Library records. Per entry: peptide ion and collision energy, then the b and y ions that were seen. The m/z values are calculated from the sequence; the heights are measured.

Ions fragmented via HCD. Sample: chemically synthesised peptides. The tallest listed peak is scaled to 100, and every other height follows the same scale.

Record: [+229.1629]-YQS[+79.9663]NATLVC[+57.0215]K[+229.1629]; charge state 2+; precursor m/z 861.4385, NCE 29
376.276	50	y1
393.234	79	b1
521.292	52	b2
536.306	100	y2
635.375	58	y3
748.459	41	y4
849.507	43	y5
873.371	12	b5
920.544	24	y6
1034.587	41	y7
1186.571	13	b8
1346.601	4	b9

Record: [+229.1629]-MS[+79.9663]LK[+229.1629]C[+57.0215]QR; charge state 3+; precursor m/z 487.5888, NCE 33
175.119	51	y1
303.178	13	y2
361.211	10	b1
410.737	17	y4++
463.208	16	y3
467.279	100	y5++
499.779	35	b4++
550.778	4	y6++
579.794	10	b5++
643.824	14	b6++

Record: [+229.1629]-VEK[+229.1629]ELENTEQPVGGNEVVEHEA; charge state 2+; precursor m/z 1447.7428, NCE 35
329.239	14	b1
356.156	100	y3
458.281	14	b2
485.199	45	y4
584.267	46	y5
683.336	13	y6
815.539	31	b3
878.480	17	b11++
928.014	38	b12++
944.582	56	b4
956.525	14	b13++
1040.464	37	y10
1042.057	13	b15++
1057.666	28	b5
1106.578	41	b16++
1156.113	31	b17++
1186.708	41	b6
1205.647	15	b18++
1236.585	51	y12
1300.751	25	b7
1338.698	17	b20++
1530.842	42	b9
1658.900	53	b10

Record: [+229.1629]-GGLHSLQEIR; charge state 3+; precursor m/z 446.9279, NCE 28
175.119	16	y1
288.203	48	y2
297.682	62	b4++
341.198	70	b5++
344.213	8	b2
397.740	10	b6++
417.246	18	y3
441.743	14	y7++
457.297	100	b3
461.769	14	b7++
526.290	28	b8++
526.796	12	y9++
545.304	48	y4
582.832	2	b9++
594.356	16	b4
658.388	38	y5
681.388	4	b5
745.420	82	y6

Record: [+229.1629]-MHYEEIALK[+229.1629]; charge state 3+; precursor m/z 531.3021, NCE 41
249.638	15	b2++
331.170	15	b3++
361.211	36	b1
376.276	51	y1
395.691	34	b4++
460.213	20	b5++
489.360	37	y2
498.270	100	b2
560.397	47	y3
661.333	12	b3
673.481	8	y4
790.376	14	b4
802.524	4	y5
919.418	13	b5
931.566	2	y6

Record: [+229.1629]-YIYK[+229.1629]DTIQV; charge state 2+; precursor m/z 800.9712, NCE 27
246.145	8	y2
359.229	2	y3
393.234	16	b1
506.318	11	b2
513.823	7	b4++
571.337	81	b5++
621.860	21	b6++
669.381	8	b3
678.402	81	b7++
742.432	100	b8++
932.561	4	y6
1095.625	11	y7
1141.666	2	b5
1208.709	8	y8
1242.714	2	b6
1355.797	6	b7

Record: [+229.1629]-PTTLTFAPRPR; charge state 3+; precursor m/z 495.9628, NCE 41
175.119	58	y1
263.166	20	y4++
272.172	42	y2
298.685	10	y5++
428.271	35	b2
479.285	5	y8++
525.326	35	y4
529.318	100	b3
529.808	6	y9++
580.333	16	y10++
596.363	19	y5
607.858	2	b9++
642.402	52	b4
656.385	6	b10++
743.450	61	b5
844.479	26	y7
890.518	7	b6
957.563	9	y8
961.556	2	b7
1058.608	7	y9
1159.658	7	y10